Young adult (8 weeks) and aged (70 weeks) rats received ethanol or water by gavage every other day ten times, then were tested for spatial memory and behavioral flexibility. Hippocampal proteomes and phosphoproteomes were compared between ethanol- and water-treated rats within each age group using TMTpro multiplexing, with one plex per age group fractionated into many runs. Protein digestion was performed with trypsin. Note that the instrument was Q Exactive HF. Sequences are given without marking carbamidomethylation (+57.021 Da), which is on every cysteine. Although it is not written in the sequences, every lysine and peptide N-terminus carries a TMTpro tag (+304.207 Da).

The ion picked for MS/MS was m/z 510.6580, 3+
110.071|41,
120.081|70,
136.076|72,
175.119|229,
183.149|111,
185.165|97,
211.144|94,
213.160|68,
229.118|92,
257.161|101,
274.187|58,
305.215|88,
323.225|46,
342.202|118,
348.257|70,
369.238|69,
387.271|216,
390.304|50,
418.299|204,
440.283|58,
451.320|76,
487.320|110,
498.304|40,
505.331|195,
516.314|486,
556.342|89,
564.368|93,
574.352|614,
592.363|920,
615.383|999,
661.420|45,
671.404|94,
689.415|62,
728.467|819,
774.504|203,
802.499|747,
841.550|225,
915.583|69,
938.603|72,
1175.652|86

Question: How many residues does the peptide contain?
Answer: Its length is 11 residues.

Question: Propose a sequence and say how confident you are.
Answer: LSSPLIVEIVR
Confidence: 0.99

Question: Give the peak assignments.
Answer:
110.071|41 unassigned,
120.081|70 unassigned,
136.076|72 unassigned,
175.119|229 y1,
183.149|111 internal PL-CO,
185.165|97 internal IV-CO,
211.144|94 internal PL,
213.160|68 internal IV,
229.118|92 internal VE,
257.161|101 y2-NH3,
274.187|58 y2,
305.215|88 tag ion,
323.225|46 unassigned,
342.202|118 internal IVE,
348.257|70 unassigned,
369.238|69 unassigned,
387.271|216 y3,
390.304|50 a1,
418.299|204 b1,
440.283|58 unassigned,
451.320|76 unassigned,
487.320|110 b2-H2O,
498.304|40 y4-H2O,
505.331|195 b2,
516.314|486 y4,
556.342|89 unassigned,
564.368|93 a3,
574.352|614 b3-H2O,
592.363|920 b3,
615.383|999 y5,
661.420|45 a4,
671.404|94 b4-H2O,
689.415|62 b4,
728.467|819 y6,
774.504|203 a5,
802.499|747 b5,
841.550|225 y7,
915.583|69 b6,
938.603|72 y8,
1175.652|86 unassigned

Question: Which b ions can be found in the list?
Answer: b1, b2, b3, b4, b5 and b6.

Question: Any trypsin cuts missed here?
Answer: None.